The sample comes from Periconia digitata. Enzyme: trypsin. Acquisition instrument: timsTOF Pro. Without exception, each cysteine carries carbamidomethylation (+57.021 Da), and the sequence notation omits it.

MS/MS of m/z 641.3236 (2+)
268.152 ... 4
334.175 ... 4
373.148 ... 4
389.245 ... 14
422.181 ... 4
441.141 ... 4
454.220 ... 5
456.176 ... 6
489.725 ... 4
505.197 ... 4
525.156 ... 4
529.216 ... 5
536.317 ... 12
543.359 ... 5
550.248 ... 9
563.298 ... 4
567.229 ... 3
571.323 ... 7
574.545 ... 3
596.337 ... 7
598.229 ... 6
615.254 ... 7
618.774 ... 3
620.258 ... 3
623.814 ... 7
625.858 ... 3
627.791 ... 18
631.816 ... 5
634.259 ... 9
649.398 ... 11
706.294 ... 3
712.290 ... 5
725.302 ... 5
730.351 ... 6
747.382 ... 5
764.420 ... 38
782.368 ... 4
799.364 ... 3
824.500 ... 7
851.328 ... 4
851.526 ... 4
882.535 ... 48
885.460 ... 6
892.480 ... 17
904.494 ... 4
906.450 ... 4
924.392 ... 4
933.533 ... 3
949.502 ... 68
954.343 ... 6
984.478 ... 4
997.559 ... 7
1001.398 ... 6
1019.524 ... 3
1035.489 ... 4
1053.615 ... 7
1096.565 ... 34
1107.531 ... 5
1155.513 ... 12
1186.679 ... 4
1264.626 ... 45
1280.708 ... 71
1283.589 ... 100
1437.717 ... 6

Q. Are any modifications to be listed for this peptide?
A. No, there is none to report.

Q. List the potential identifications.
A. GQFGQDLFTIR 95%

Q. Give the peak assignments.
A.
389.25: y(3)
536.32: y(4)
649.40: y(5)
764.42: y(6)
892.48: y(7)
949.50: y(8)
1096.57: y(9)
1107.53: b(10)
747.38: y(6)-NH3
373.15: b(4)-NH3
615.25: b(6)-H2O

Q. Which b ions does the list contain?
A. b10.